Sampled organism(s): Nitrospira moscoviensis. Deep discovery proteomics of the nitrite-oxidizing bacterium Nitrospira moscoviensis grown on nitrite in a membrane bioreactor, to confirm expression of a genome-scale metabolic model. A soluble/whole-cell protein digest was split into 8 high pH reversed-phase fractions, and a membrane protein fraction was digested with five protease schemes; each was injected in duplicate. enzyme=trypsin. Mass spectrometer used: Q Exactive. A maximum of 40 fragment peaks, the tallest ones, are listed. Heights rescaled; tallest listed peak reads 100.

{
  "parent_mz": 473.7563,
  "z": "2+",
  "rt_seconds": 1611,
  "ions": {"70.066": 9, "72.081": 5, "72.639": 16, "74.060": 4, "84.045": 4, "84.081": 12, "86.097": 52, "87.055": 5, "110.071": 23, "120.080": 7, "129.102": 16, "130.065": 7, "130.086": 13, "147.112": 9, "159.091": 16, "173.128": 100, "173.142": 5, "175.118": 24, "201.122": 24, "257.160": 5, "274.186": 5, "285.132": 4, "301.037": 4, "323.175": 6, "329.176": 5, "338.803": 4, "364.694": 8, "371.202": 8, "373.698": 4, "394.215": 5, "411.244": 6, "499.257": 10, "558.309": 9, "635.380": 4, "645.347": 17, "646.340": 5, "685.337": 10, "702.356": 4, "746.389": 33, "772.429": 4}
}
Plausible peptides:
1. SLTSFHVR [0.99]
Chemical formula: C42H67N13O12; Theoretical neutral mass: 945.5032 Da; Neutral mass: 945.498 Da
Peak assignments:
V immonium 72.081
T immonium 74.060
L/I immonium 86.097
H immonium 110.071
F immonium 120.080
a2 173.128
y1 175.118
b2 201.122
y2-17 257.160
y2 274.186
internal-FH 285.132
y5^2 323.175
y6-18^2 364.694
y6^2 373.698
y3-17 394.215
y3 411.244
y4 558.309
y5 645.347
y6 746.389